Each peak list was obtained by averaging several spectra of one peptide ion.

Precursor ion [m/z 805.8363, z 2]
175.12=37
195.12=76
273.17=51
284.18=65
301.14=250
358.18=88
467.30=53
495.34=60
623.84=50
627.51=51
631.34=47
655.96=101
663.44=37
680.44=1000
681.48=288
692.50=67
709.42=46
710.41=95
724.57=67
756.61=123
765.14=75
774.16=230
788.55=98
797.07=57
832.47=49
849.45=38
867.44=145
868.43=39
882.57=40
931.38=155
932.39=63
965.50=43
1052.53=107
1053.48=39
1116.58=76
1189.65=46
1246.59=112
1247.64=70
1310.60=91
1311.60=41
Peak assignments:
y6 680.44
y6 iso1 681.48
b2 301.14
b8 931.38
y12 2+ 655.96
y12 1310.60
b3 358.18
y10 1116.58
y13 2+ 724.57
b2-NH3 284.18
b8 iso1 932.39
b4 495.34
precursor-H2O 2+ 797.07
a4 467.30
y11 2+ 627.51
a2 273.17
y12 iso1 1311.60
y8 882.57
y6-NH3 663.44
y1 175.12
Peptide: YHGHSM[Oxidation]SDPGSTYR, 99%
Modifications: oxidation on M6; Share of listed intensity explained: 63%; Cleavages seen: 7 of 13

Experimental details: The sample is from Zea mays. Fragmentation mode: HCD. Fragments were measured at unit resolution, so match them within 0.5 m/z.